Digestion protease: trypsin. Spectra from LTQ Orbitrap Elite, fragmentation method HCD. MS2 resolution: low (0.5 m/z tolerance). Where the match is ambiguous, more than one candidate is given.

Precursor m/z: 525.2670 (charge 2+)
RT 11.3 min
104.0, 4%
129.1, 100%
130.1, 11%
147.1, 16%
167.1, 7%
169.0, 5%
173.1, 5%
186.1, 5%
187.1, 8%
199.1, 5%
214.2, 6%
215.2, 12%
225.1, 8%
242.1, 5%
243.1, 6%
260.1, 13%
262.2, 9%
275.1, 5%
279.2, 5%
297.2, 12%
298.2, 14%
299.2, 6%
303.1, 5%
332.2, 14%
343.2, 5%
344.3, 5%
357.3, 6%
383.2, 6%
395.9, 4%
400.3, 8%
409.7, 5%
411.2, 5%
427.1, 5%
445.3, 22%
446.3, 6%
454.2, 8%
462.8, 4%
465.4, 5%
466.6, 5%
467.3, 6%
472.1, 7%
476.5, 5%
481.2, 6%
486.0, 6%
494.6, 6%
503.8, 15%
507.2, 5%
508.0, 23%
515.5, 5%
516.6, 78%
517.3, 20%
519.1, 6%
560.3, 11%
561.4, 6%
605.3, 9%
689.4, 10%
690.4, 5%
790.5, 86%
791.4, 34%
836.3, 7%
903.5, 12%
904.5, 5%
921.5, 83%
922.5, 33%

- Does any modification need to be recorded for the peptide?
  No reportable modification.

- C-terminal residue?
  Lysine (K)

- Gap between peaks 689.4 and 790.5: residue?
  The spacing comes out at 101.1. That corresponds to threonine (T), residue mass 101.0.

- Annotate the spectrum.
  104.0 (immonium M), 129.1 (y1-H2O), 147.1 (y1), 242.1 (b2-H2O), 243.1 (b2-NH3), 260.1 (b2), 275.1 (y3), 332.2 (y4), 343.2 (b3-H2O), 445.3 (y5), 446.3 (y5 iso1), 472.1 (b4-H2O), 516.6 (precursor-H2O^2), 560.3 (y6), 605.3 (b5), 689.4 (y7), 790.5 (y8), 791.4 (y8 iso1), 903.5 (b9), 921.5 (y9), 922.5 (y9 iso1)

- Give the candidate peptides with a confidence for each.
    KMTEDLGGAK 99%

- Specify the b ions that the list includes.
  b2, b5 and b9.

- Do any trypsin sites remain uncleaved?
  The count is 1, after K1.

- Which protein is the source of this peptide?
  Tryptophan synthase beta chain (trpB, B8I0V2, Ruminiclostridium cellulolyticum), residues 61 to 70.